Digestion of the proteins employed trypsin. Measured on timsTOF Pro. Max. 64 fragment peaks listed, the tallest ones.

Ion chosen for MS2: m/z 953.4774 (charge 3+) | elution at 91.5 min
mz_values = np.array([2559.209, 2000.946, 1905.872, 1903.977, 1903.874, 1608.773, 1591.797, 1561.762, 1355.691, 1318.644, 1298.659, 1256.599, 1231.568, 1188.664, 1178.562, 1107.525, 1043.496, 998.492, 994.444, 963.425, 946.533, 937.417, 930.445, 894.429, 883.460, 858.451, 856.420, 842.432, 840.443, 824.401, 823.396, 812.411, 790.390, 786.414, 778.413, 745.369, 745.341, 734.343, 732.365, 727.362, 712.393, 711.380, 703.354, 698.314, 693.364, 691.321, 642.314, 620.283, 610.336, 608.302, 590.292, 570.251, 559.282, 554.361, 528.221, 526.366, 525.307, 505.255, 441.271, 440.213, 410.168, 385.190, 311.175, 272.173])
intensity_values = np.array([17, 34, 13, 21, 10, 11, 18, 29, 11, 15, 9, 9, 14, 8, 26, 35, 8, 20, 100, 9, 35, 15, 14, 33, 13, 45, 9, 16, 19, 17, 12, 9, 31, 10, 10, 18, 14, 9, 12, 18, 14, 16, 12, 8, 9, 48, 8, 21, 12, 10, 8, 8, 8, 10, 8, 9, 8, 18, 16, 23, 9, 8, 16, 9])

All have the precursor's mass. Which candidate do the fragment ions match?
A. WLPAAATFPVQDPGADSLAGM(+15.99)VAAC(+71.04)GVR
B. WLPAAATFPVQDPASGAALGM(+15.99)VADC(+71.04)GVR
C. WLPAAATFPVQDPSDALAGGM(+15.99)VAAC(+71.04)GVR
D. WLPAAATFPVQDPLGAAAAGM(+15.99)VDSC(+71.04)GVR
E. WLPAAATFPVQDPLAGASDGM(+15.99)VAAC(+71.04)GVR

Answer B: WLPAAATFPVQDPASGAALGM(+15.99)VADC(+71.04)GVR. Matches among the b and y ions: 8 for A, 15 for B, 8 for C, 8 for D and 8 for E.

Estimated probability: 99%
Marked peaks: 272.173 a2 | 440.213 int PVQD | 505.255 y4 | 608.302 int PVQDPA | 610.336 b6 | 620.283 y5 | 691.321 y6 | 693.364 b7-H2O | 711.380 b7 | 790.390 y7 | 840.443 b8-H2O | 858.451 b8 | 930.445 y9-CH4SO | 937.417 y8 | 994.444 y9 | 1107.525 y10 | 1178.562 y11 | 1561.762 y16 | 1591.797 b16-H2O | 1903.874 y19 | 1903.977 b20-H2O | 2000.946 y20 | 2559.209 y26